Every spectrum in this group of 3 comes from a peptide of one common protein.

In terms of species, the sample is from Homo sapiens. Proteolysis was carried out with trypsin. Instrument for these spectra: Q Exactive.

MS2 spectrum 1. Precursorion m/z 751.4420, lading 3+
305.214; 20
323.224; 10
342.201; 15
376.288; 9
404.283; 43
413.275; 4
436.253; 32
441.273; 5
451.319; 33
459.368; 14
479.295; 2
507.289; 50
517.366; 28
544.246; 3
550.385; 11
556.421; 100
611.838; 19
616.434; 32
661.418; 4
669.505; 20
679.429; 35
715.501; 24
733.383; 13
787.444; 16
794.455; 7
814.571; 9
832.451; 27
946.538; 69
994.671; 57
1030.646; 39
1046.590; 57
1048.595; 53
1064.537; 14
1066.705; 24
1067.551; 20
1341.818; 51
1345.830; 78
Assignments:
- 305.214: cleaved tag
- 376.288: a1
- 404.283: b1
- 451.319: y1
- 517.366: b2
- 550.385: y2
- 611.838: y8 2+
- 616.434: b3
- 661.418: y3-H2O
- 679.429: y3
- 715.501: b4
- 787.444: b12 2+
- 794.455: y4
- 814.571: b5
- 1030.646: b7
Likeliest peptide: [+304.2071]-VLVVVTDGRSQDEVK[+304.2071] [99%]

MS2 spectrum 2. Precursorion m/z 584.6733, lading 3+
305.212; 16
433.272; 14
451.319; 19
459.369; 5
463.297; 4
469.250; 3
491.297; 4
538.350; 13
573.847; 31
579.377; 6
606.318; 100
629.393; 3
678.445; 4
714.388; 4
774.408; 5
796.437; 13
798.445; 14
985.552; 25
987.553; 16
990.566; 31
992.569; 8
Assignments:
- 305.212: cleaved tag
- 451.319: y1
- 463.297: a1
- 469.250: int(PASGR)
- 491.297: b1
- 573.847: y8 2+
- 579.377: y2
- 606.318: b2
- 678.445: y3
- 774.408: b4
Likeliest peptide: [+304.2071]-WDPASGRVQK[+304.2071] [99%]

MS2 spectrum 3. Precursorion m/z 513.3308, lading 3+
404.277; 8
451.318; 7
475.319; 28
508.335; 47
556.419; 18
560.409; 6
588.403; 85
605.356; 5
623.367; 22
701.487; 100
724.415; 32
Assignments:
- 404.277: b1
- 451.318: y1
- 475.319: b2
- 508.335: y2
- 560.409: a3
- 588.403: b3
- 605.356: y3-H2O
- 623.367: y3
- 701.487: b4
- 724.415: y4
Likeliest peptide: [+304.2071]-VAIIITDGK[+304.2071] [98%]

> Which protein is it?
Collagen alpha-1(XII) chain (COL12A1, Q99715).